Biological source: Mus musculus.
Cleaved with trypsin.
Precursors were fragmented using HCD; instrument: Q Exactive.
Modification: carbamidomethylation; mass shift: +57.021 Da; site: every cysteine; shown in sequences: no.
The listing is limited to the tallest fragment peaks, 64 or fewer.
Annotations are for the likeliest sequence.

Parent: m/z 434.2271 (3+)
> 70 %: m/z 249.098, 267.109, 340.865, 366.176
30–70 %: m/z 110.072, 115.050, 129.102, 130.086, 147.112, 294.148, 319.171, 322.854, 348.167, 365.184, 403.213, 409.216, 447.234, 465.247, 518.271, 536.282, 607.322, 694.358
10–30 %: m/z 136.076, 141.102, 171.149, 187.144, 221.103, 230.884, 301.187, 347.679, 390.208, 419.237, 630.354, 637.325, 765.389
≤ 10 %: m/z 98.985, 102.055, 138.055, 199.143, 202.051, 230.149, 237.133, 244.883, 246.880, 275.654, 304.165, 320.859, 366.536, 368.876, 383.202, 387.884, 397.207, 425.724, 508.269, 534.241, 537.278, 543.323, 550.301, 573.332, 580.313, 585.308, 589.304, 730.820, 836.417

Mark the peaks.
147.112 is y1 +K | 294.148 is y2 +M(+15.99) | 365.184 is y3 +A | 765.389 is y6 +ASK(+114.04) | 383.202 is y6++ | 836.417 is y7 +A | 267.109 is b2 +EH | 366.176 is b3 +V | 465.247 is b4 +V | 536.282 is b5 +A | 607.322 is b6 +A | 304.165 is b6++ | 694.358 is b7 +S | 347.679 is b7++ | 129.102 is y1-H2O | 130.086 is y1-NH3 | 230.149 is y2-CH4SO | 301.187 is y3-CH4SO | 543.323 is y4-CH4SO | 630.354 is y5-CH4SO | 249.098 is b2-H2O | 348.167 is b3-H2O | 447.234 is b4-H2O | 518.271 is b5-H2O | 589.304 is b6-H2O | 102.055 is a1 | 171.149 is VV-CO internal | 199.143 is VV internal | 237.133 is HV internal | 110.072 is imm(H)

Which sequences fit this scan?
EHVVAASK(+114.04)AM(+15.99)K - high

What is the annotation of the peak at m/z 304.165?
m/z 304.165 is identified as b6++, representing the first 6 residues (EHVVAA), charge 2+.